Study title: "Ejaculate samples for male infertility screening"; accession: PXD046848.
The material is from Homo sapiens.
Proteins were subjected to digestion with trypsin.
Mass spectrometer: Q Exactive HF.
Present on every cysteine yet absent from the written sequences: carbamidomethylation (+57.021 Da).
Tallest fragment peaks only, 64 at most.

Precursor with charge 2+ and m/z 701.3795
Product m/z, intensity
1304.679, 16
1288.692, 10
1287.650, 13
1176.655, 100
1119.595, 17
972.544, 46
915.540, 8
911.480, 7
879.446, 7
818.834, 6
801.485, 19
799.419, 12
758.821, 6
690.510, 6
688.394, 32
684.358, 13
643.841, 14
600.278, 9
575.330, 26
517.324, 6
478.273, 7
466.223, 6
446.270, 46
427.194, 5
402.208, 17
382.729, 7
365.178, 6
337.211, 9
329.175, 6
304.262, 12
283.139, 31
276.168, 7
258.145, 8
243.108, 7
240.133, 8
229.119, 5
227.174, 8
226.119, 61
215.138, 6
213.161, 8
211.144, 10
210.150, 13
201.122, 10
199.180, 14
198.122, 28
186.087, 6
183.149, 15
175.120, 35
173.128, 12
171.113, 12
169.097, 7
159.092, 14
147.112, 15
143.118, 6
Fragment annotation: 175.120 (y1) | 276.168 (y2) | 446.270 (y4) | 688.394 (y6) | 801.485 (y7) | 915.540 (y8) | 972.544 (y9) | 1119.595 (y10) | 1176.655 (y11) | 1304.679 (y12) | 226.119 (b2) | 283.139 (b3) | 478.273 (y9-NH3++) | 1287.650 (y12-NH3) | 643.841 (y12-H2O++) | 198.122 (a2) | 143.118 (GL-CO internal) | 171.113 (GL internal) | 186.087 (QG internal) | 199.180 (LL-CO internal) | 215.138 (LT internal) | 227.174 (LL internal)
ID: PQGFGNLLEGLTR - 99%
Precursor mass error: +2.3 ppm
Matched intensity: 63%
Backbone bonds with an ion: 10 of 12
Protein's organism: Homo sapiens
Order not shown by the fragments: L8-E9, G10-L11